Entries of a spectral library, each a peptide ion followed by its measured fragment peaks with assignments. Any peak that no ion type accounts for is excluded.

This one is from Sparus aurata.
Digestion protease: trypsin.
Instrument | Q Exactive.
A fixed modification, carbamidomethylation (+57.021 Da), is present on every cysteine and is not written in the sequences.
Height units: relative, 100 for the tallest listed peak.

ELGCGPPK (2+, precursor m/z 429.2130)
70.066 63 [immonium P] | 84.045 26 [immonium E-H2O] | 84.081 90 [immonium K-NH3] |
86.097 90 [immonium L/I] | 102.055 16 [a1] | 127.087 17 [int GP-CO] |
129.102 32 [y1-H2O] | 130.086 20 [y1-NH3] | 133.043 25 [immonium C(cam)] |
147.113 33 [y1] | 155.081 22 [int GP] | 215.139 80 [a2] |
218.059 13 [int GC] | 225.123 54 [b2-H2O] | 226.155 12 [y2-H2O] |
244.165 52 [y2] | 279.639 11 [y5^2] | 341.218 53 [y3] |
398.240 100 [y4] | 558.270 12 [y5] | 615.291 65 [y6]
Chance of being right: 99%

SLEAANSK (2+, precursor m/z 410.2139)
60.046 4 [a1] | 84.046 4 [immonium E-H2O] | 84.082 14 [immonium K-NH3] |
86.098 56 [immonium L/I] | 87.057 12 [immonium N] | 102.056 5 [immonium E] |
129.103 14 [y1-H2O] | 130.087 4 [y1-NH3] | 147.114 5 [y1] |
173.130 100 [a2] | 186.088 6 [int AN] | 201.125 18 [b2] |
234.146 8 [y2] | 348.190 8 [y3] | 402.200 4 [y4-NH3] |
419.227 6 [y4] | 490.264 15 [y5] | 601.296 5 [y6-H2O] |
619.308 15 [y6]
Chance of being right: 99%